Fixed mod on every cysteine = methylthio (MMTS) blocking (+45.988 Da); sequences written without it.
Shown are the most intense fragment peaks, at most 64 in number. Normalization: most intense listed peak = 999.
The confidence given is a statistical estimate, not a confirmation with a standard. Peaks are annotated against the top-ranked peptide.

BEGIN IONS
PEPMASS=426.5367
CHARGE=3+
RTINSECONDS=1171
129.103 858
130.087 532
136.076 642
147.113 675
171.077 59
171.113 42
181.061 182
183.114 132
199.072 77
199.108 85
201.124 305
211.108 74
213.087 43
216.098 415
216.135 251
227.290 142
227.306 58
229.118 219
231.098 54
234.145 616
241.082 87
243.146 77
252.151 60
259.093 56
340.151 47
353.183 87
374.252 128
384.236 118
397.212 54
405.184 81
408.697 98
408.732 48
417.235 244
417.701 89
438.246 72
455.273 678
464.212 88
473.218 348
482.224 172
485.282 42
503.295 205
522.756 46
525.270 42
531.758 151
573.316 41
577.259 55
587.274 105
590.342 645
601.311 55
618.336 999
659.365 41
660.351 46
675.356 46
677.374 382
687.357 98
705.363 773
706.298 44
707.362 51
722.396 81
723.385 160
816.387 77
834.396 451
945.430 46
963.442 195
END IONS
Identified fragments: 129.103 -> y1-H2O | 130.087 -> y1-NH3 | 147.113 -> y1 | 199.072 -> b2-NH3 | 216.098 -> b2 | 243.146 -> y4-H2O^2 | 252.151 -> y4^2 | 353.183 -> y6^2 | 374.252 -> y3 | 408.697 -> y7-H2O^2 | 417.701 -> y7^2 | 473.218 -> y8-H2O^2 | 482.224 -> y8^2 | 485.282 -> y4-H2O | 503.295 -> y4 | 522.756 -> y9-H2O^2 | 531.758 -> y9^2 | 587.274 -> y10-NH3^2 | 816.387 -> y7-H2O | 834.396 -> y7 | 945.430 -> y8-H2O | 963.442 -> y8
Candidates, best first:
* SQVEESDEARK (0.99)
Formula: C50H84N16O23; Bond coverage: 7 of 10; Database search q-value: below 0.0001; Observed mass: 1276.588 Da

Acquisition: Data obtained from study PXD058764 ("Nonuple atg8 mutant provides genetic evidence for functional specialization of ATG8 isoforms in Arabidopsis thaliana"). Origin (species): Arabidopsis thaliana. Recorded for this sample: strain: Col-0; material: seedlings, 7-day-old; extract: streptavidin pull-down of biotinylated proteins, on-bead trypsin digest. Digest: trypsin. Measured on Orbitrap Exploris 480 (HCD).